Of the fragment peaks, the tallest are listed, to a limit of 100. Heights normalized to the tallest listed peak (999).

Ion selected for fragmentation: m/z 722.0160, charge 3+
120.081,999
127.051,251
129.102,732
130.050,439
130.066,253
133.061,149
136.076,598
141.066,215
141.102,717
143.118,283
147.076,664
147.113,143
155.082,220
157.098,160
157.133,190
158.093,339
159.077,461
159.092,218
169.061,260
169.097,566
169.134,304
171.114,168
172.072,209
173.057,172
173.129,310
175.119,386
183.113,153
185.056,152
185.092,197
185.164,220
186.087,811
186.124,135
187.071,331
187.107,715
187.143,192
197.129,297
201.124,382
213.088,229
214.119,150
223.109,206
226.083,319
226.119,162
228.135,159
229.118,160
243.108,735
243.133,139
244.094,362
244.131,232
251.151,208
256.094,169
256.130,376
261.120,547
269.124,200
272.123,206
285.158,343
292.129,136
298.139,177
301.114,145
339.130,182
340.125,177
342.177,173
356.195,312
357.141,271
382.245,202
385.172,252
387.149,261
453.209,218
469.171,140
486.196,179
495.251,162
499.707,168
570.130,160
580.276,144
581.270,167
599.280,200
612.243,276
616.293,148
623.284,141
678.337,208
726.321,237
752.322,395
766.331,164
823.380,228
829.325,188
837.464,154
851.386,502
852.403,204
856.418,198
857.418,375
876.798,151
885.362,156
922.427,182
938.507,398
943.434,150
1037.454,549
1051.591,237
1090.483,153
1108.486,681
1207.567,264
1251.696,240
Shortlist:
- DGVDVEHVADAVNAGVLGNANQ, confident
Elemental formula: C89H142N28O35; Calculated mass: 2163.0192 Da; Cleavages seen: 11 of 21
Annotated peaks:
243.108 y2-18
1108.486 b11
147.076 y1
1037.454 b10
261.120 y2
851.386 b8
130.050 y1-17
752.322 b7
244.094 y2-17
356.195 int AVNA
1207.567 b12
387.149 b4
244.131 a3
272.123 b3
599.280 y6-17
922.427 b9
486.196 y5-17
342.177 int VNAG
173.057 b2
228.135 int AGV
1090.483 b11-18

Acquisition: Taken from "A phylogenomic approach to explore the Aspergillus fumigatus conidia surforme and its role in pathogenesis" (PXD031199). Experimental condition: material: conidial surface peptides (trypsin shaving); medium: potato dextrose agar. Proteins were cut into peptides with trypsin. Source instrument: Q Exactive HF.